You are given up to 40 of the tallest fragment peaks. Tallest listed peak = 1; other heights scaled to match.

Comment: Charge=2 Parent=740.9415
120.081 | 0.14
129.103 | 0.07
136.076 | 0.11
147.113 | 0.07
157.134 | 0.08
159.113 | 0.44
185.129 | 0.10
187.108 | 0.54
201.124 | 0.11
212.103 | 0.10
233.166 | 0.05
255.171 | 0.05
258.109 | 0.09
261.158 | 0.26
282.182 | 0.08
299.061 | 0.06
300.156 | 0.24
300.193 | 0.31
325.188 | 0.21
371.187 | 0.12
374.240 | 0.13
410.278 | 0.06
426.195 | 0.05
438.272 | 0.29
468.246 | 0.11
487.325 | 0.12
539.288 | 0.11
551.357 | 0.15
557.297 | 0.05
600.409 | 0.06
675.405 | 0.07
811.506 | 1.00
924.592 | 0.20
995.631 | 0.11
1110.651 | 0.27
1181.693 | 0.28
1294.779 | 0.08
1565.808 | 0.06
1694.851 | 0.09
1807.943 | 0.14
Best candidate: SVLADALPNLLINK, probability 99%
Explained intensity: 83%
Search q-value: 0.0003
Protein's organism: Sordaria macrospora
Matched peaks:
120.081 | 0.14 ?
129.103 | 0.07 y1-H2O
136.076 | 0.11 ?
147.113 | 0.07 y1
157.134 | 0.08 int LA-CO
159.113 | 0.44 a2
185.129 | 0.10 int LA
187.108 | 0.54 b2
201.124 | 0.11 ?
212.103 | 0.10 int PN
233.166 | 0.05 ?
255.171 | 0.05 ?
258.109 | 0.09 int ADA
261.158 | 0.26 y2
282.182 | 0.08 b3-H2O
299.061 | 0.06 ?
300.156 | 0.24 int LAD
300.193 | 0.31 b3
325.188 | 0.21 int LPN
371.187 | 0.12 ?
374.240 | 0.13 y3
410.278 | 0.06 ?
426.195 | 0.05 ?
438.272 | 0.29 int LPNL
468.246 | 0.11 b5-H2O
487.325 | 0.12 y4
539.288 | 0.11 b6-H2O
551.357 | 0.15 int PNLLI
557.297 | 0.05 b6
600.409 | 0.06 y5
675.405 | 0.07 ?
811.506 | 1.00 y7
924.592 | 0.20 y8
995.631 | 0.11 y9
1110.651 | 0.27 y10
1181.693 | 0.28 y11
1294.779 | 0.08 y12
1565.808 | 0.06 ?
1694.851 | 0.09 ?
1807.943 | 0.14 ?

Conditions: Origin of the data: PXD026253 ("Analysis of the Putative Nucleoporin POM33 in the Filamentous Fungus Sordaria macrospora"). The sample was prepared from Sordaria macrospora. The sample: material: mycelium; medium: biomalt maize medium (BMM), liquid; time: 3 days growth; extract: anti-TagRFP-T pulldown, in-gel tryptic digest. Digestion: trypsin. Which instrument? Q Exactive HF. Fragments with a clear isotope pattern were recalculated as singly charged ions.